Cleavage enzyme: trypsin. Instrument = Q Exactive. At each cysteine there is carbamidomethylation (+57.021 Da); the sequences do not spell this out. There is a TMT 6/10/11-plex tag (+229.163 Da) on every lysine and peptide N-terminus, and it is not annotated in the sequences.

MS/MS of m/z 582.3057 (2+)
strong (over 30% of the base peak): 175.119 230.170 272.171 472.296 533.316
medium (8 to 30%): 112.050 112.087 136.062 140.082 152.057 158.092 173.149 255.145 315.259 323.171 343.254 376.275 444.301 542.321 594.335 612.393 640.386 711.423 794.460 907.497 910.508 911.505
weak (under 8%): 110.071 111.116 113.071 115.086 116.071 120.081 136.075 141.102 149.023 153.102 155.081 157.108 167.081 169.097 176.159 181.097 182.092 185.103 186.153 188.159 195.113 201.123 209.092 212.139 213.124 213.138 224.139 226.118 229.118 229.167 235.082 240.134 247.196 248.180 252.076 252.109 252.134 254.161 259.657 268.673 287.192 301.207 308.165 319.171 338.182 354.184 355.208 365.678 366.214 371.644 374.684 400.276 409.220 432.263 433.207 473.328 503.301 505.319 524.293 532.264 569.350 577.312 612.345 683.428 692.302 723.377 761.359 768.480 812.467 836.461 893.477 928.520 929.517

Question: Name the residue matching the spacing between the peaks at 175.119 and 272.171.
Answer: Gap of 97.052 observed, consistent with residue mass 97.053 for proline (P).

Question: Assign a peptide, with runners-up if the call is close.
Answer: LEPAAT[+79.9663]PR - very strong

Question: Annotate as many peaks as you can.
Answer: 112.087 (immonium R-NH3), 141.102 (PA-CO internal), 157.108 (y1-H2O), 158.092 (y1-NH3), 169.097 (PA internal), 175.119 (y1), 230.170 (cleaved tag), 240.134 (PAA internal), 254.161 (y2-H2O), 255.145 (y2-NH3), 272.171 (y2), 315.259 (a1), 343.254 (b1), 355.208 (y3-H3PO4), 444.301 (a2), 472.296 (b2), 533.316 (prec-H3PO4^2), 569.350 (b3), 594.335 (y6-H3PO4), 612.393 (a4), 640.386 (b4), 683.428 (a5), 711.423 (b5), 723.377 (y7-H3PO4), 794.460 (b6-H3PO4)

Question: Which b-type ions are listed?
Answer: b1, b2, b3, b4 and b5.

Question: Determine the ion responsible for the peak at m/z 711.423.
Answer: The ion at m/z 711.423 is b5, corresponding to the first 5 residues (LEPAA), charge 1+.